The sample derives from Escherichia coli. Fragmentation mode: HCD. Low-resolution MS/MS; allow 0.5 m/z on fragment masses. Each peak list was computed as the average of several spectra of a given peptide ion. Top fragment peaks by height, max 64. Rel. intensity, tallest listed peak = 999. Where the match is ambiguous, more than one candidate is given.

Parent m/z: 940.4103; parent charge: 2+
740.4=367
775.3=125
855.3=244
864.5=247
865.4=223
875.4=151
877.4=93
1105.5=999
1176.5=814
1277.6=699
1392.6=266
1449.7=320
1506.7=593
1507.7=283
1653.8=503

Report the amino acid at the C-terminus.
Arginine [R].

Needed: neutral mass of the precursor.
1878.806 Da; that is (m/z − 1.00728) times 2.

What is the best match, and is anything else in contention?
PEFGGDTAYSDDFFVGR
Probability: 99%
Lower-ranked matches: none in contention

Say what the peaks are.
740.4 y6, 855.3 y7 +D, 1105.5 y9 +YS, 1176.5 y10 +A, 1277.6 y11 +T, 1392.6 y12 +D, 1449.7 y13 +G, 1506.7 y14 +G, 1653.8 y15 +F, 775.3 b8, 1507.7 y14 isotope